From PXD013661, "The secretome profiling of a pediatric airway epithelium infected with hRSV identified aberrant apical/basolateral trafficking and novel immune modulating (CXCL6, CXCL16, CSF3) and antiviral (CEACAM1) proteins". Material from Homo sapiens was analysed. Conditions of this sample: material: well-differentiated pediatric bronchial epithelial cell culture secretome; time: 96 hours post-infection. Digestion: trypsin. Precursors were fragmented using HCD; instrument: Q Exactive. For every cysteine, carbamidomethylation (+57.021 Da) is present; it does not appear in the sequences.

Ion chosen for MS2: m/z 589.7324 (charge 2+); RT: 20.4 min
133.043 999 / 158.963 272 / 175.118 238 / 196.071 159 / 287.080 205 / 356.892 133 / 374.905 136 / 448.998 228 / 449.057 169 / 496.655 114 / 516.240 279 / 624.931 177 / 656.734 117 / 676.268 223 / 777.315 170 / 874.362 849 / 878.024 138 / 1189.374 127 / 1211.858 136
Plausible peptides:
- GSCPTCPEDR (99%)
Mods: only the fixed ones | Molecular formula: C44H71N15O19S2 | Calculated monoisotopic mass: 1177.4492 Da | Explained intensity: 61% | Bond coverage: 5 of 9 | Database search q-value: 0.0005 | Protein: IgGFc-binding protein (FCGBP, Q9Y6R7) | Neutral mass: 1177.450 Da | Order not fixed by the main ion series: G1-C3, P7-D9
Fragment assignments: y(1) at 175.118 | y(4) at 516.240 | y(5) at 676.268 | y(6) at 777.315 | y(7) at 874.362 | b(3)-18 at 287.080 | C(cam) immonium at 133.043